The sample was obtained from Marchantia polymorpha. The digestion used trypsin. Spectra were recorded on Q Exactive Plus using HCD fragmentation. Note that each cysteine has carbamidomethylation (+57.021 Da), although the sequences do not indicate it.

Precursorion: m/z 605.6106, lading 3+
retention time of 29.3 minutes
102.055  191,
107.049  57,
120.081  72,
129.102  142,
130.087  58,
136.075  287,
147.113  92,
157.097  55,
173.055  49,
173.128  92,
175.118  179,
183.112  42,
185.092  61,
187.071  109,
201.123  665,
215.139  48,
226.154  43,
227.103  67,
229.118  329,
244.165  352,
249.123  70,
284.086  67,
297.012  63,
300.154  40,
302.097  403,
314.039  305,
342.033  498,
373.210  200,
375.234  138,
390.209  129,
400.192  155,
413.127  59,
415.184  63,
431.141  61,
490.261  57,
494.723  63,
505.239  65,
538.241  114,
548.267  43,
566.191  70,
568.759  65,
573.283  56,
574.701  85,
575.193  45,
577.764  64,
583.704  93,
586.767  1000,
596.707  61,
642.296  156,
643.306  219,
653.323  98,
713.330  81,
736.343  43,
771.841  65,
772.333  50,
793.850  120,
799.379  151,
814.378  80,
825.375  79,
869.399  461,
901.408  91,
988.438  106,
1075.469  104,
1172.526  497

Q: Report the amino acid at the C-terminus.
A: R (arginine).

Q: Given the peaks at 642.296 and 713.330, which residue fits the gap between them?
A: The spacing of 71.034 matches alanine (A), whose residue mass is 71.037.

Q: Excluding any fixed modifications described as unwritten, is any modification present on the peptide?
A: No modification to report.

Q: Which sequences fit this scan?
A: VEDGELPSSSTAHDQSR
Posterior probability: 0.99
Other candidates: none

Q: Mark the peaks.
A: 175.118 [y1]; 390.209 [y3]; 505.239 [y4]; 642.296 [y5]; 713.330 [y6]; 814.378 [y7]; 901.408 [y8]; 988.438 [y9]; 494.723 [y9^2]; 1075.469 [y10]; 538.241 [y10^2]; 1172.526 [y11]; 586.767 [y11^2]; 736.343 [y14^2]; 793.850 [y15^2]; 229.118 [b2]; 577.764 [y11-18^2]; 201.123 [a2]; 157.097 [int(PS-28)]; 173.055 [int(DG)]; 185.092 [int(PS)]; 187.071 [int(GE)]; 284.086 [int(EDG-18)]; 300.154 [int(GEL)]; 302.097 [int(EDG)]; 415.184 [int(DGEL)]; 431.141 [int(EDGE)]; 102.055 [immonium E]